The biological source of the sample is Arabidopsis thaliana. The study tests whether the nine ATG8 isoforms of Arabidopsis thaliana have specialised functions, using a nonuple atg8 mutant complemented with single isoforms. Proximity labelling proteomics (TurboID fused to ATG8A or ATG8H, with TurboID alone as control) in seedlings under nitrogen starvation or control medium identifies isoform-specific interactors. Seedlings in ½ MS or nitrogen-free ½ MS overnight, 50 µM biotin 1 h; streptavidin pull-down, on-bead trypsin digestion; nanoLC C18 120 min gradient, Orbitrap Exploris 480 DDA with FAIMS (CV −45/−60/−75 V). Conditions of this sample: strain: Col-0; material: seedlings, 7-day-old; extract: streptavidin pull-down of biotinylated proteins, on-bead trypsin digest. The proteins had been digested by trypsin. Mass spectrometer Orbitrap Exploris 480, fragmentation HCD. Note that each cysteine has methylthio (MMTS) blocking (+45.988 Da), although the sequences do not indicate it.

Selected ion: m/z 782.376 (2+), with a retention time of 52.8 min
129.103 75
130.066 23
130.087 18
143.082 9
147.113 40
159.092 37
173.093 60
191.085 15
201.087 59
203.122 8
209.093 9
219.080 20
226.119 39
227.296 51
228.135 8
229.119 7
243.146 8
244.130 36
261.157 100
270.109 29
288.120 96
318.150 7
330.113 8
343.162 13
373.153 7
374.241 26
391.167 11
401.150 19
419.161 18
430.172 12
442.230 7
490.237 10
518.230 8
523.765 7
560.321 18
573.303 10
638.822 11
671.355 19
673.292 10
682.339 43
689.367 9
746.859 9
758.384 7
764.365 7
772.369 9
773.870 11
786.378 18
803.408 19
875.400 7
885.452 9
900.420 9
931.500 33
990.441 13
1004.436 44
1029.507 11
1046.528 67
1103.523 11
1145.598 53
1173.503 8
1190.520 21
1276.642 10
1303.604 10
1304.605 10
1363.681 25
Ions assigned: 129.10 is y1-H2O, 130.09 is y1-NH3, 147.11 is y1, 159.09 is imm(W), 173.09 is a2, 191.09 is int(SM-CO), 201.09 is b2, 219.08 is int(SM), 228.14 is int(IN), 243.15 is y2-H2O, 244.13 is y2-NH3, 261.16 is y2, 270.11 is b3-H2O, 288.12 is b3, 318.15 is int(SMV), 374.24 is y3, 391.17 is a4, 401.15 is b4-H2O, 419.16 is b4, 430.17 is int(NEW), 490.24 is a5, 518.23 is b5, 523.77 is y8++, 560.32 is y4, 573.30 is y9++, 638.82 is y10++, 671.36 is y5-H2O, 682.34 is y11++, 689.37 is y5, 746.86 is y12++, 773.87 is precursor-NH3++, 786.38 is y6-NH3, 803.41 is y6, 875.40 is b8, 931.50 is y7, 1004.44 is b9, 1029.51 is y8-NH3, 1046.53 is y8, 1145.60 is y9, 1190.52 is b10, 1276.64 is y10, 1303.60 is b11, 1304.61 is b11 13C, 1363.68 is y11
Candidate peptides:
* AESMVDKNEWINK, 0.99
PTMs: none; Formula: C67H106N18O23S; Intensity explained: 82%; Backbone bonds with an ion: 12 of 12; Residues whose order the peaks leave open: none